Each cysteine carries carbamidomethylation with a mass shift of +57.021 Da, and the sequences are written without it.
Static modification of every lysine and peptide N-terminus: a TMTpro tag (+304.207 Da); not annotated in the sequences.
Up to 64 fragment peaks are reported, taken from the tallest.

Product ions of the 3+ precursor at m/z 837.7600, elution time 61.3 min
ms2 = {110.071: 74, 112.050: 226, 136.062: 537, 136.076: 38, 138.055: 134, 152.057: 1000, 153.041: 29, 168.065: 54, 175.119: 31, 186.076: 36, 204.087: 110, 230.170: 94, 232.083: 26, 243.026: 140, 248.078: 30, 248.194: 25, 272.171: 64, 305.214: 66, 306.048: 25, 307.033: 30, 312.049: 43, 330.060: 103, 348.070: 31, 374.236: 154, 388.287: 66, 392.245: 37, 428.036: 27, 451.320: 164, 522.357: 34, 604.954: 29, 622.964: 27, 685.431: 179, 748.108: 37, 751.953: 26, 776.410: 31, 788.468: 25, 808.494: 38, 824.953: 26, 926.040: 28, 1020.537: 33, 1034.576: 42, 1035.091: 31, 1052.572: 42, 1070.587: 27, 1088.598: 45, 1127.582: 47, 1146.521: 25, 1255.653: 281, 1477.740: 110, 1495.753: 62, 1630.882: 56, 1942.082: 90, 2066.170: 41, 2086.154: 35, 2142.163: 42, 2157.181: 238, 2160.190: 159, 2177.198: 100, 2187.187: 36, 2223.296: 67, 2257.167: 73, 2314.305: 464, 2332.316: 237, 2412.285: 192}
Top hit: S(ph)PCS(ph)LKEQQPHK
Certainty: fairly confident, 90%
Could also be: n/a
Mods: phosphorylation on S1 and phosphorylation on S4
Formula: C84[13C]21H176N22[15N]6O35P2S
Monoisotopic mass: 2510.2575 Da
Share of listed intensity explained: 11%
Bonds covered: 6 of 11
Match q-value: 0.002
Neutral mass: 2510.258 Da
Stretches of unproven order: P2-S4, E7-Q9, P10-H11
Annotation:
* 110.071 = imm(H)
* 305.214 = whole tag
* 451.320 = y1
* 685.431 = y3
* 751.953 = y7^2
* 808.494 = y8^2
* 1020.537 = y11^2
* 1052.572 = y6-18
* 1070.587 = y6
* 1942.082 = y11-98

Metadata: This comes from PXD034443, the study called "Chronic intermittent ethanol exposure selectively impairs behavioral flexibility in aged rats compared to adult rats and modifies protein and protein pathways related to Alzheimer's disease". Source species: Rattus norvegicus. Recorded for this sample: material: hippocampus; time: young adult (8 weeks old at start); extract: phosphopeptide enrichment; tmt mix: ethanol gavage and water gavage rats; fraction: 10. Protease for the digest: trypsin. Which instrument? Q Exactive HF.